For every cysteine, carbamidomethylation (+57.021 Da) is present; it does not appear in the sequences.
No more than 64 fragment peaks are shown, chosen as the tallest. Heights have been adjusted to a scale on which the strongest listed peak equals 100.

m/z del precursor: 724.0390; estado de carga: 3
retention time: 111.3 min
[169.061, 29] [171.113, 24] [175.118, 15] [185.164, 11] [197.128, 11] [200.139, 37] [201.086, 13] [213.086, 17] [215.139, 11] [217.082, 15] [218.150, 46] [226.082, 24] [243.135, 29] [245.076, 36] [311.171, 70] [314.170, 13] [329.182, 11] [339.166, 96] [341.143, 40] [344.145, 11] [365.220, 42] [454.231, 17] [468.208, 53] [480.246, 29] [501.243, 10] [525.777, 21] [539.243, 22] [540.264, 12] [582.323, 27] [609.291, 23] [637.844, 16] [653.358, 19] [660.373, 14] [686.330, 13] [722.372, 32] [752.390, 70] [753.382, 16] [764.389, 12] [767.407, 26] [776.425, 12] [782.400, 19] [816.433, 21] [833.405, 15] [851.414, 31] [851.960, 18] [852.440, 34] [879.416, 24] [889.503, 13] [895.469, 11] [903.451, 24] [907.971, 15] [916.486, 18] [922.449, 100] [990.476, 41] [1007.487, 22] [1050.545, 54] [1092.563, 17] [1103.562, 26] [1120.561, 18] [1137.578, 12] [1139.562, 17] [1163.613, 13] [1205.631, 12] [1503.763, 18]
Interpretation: AN(-nh3)GLEAKPDQIKAEIEDFAK
Chance of being right: 70%
Other candidates: n/a
Precursor neutral mass: 2169.095 Da
Ions assigned:
[169.061, 29][b2] [171.113, 24][int(GL)] [175.118, 15][?] [185.164, 11][?] [197.128, 11][?] [200.139, 37][y2-H2O] [201.086, 13][int(EA)] [213.086, 17][int(PD)] [215.139, 11][int(LE-CO)] [217.082, 15][int(ED-CO)] [218.150, 46][y2] [226.082, 24][b3] [243.135, 29][int(LE)] [245.076, 36][int(ED)] [311.171, 70][a4] [314.170, 13][int(LEA)] [329.182, 11][int(EAK)] [339.166, 96][b4] [341.143, 40][int(PDQ)] [344.145, 11][?] [365.220, 42][y3] [454.231, 17][int(PDQI)] [468.208, 53][b5] [480.246, 29][y4] [501.243, 10][?] [525.777, 21][y9^2] [539.243, 22][b6] [540.264, 12][?] [582.323, 27][y10^2] [609.291, 23][y5] [637.844, 16][y11-NH3^2] [653.358, 19][int(PDQIKA)] [660.373, 14][?] [686.330, 13][?] [722.372, 32][y6] [752.390, 70][y13^2] [753.382, 16][?] [764.389, 12][b8] [767.407, 26][?] [776.425, 12][?] [782.400, 19][?] [816.433, 21][y14^2] [833.405, 15][y7-H2O] [851.414, 31][y7] [851.960, 18][y15^2] [852.440, 34][?] [879.416, 24][b9] [889.503, 13][?] [895.469, 11][?] [903.451, 24][b17^2] [907.971, 15][y16-NH3^2] [916.486, 18][y16^2] [922.449, 100][y8] [990.476, 41][?] [1007.487, 22][b10] [1050.545, 54][y9] [1092.563, 17][a11] [1103.562, 26][?] [1120.561, 18][b11] [1137.578, 12][?] [1139.562, 17][?] [1163.613, 13][y10] [1205.631, 12][?] [1503.763, 18][y13]

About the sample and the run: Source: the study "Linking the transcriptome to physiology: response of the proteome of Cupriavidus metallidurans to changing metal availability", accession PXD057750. This sample is of Cupriavidus metallidurans CH34 origin. Sample conditions: medium: Tris-buffered mineral salt medium with sodium gluconate. enzyme=trypsin. Fragmentation was carried out by HCD, with Orbitrap Exploris 480 as the instrument.